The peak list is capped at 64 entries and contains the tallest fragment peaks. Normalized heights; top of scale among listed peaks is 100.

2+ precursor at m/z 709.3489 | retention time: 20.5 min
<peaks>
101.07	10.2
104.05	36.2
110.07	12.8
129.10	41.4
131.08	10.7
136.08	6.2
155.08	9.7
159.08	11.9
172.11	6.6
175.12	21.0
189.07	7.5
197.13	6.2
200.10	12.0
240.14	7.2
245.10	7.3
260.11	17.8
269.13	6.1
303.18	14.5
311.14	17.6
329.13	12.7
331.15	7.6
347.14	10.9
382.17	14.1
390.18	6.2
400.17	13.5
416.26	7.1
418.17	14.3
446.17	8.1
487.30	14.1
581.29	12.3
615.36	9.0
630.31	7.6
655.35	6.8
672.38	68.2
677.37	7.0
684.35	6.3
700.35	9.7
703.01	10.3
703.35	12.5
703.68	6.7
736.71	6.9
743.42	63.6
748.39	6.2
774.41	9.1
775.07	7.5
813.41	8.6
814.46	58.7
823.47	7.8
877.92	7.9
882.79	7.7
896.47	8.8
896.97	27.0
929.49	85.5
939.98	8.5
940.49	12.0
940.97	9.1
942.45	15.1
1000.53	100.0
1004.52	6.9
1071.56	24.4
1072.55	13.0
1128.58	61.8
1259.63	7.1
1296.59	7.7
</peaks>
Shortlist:
- SAMGAADAAGQALGAR [0.99]
Modifications: none | Monoisotopic mass: 1416.6780 Da | Error: +3.7 ppm | Intensity explained: 67% | Bond coverage: 13 of 15 | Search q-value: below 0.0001 | Organism: Acididesulfobacillus acetoxydans | Precursor neutral mass: 1416.683 Da | Order not shown by the fragments: S1-A2, G14-A15
Explained peaks:
<peaks>
101.07	10.2 (Imm-Q)
104.05	36.2 (Imm-M)
110.07	12.8 (?)
129.10	41.4 (?)
131.08	10.7 (a2)
136.08	6.2 (?)
155.08	9.7 (?)
159.08	11.9 (b2)
172.11	6.6 (internal QA-CO)
175.12	21.0 (y1)
189.07	7.5 (internal MG)
197.13	6.2 (?)
200.10	12.0 (internal QA)
240.14	7.2 (?)
245.10	7.3 (?)
260.11	17.8 (internal AMG)
269.13	6.1 (?)
303.18	14.5 (y3)
311.14	17.6 (?)
329.13	12.7 (b4-H2O)
331.15	7.6 (internal AMGA)
347.14	10.9 (b4)
382.17	14.1 (?)
390.18	6.2 (a5)
400.17	13.5 (b5-H2O)
416.26	7.1 (y4)
418.17	14.3 (b5)
446.17	8.1 (?)
487.30	14.1 (y5)
581.29	12.3 (?)
615.36	9.0 (y6)
630.31	7.6 (y14^2)
655.35	6.8 (y7-NH3)
672.38	68.2 (y7)
677.37	7.0 (?)
684.35	6.3 (?)
700.35	9.7 (prec-H2O^2)
703.01	10.3 (?)
703.35	12.5 (?)
703.68	6.7 (?)
736.71	6.9 (?)
743.42	63.6 (y8)
748.39	6.2 (?)
774.41	9.1 (?)
775.07	7.5 (?)
813.41	8.6 (?)
814.46	58.7 (y9)
823.47	7.8 (?)
877.92	7.9 (?)
882.79	7.7 (?)
896.47	8.8 (?)
896.97	27.0 (?)
929.49	85.5 (y10)
939.98	8.5 (?)
940.49	12.0 (?)
940.97	9.1 (?)
942.45	15.1 (?)
1000.53	100.0 (y11)
1004.52	6.9 (?)
1071.56	24.4 (y12)
1072.55	13.0 (?)
1128.58	61.8 (y13)
1259.63	7.1 (y14)
1296.59	7.7 (?)
</peaks>

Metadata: Sample origin: Acididesulfobacillus acetoxydans. Recorded for this sample: strain: DSM 29876; material: cells; medium: anoxic basal medium with glycerol and yeast extract; time: mid-exponential phase; treatment: sulfate as electron acceptor (20 mM sulfate). The digesting enzyme was trypsin. Mass spectrometer: Orbitrap Exploris 480. Fragmentation method: HCD.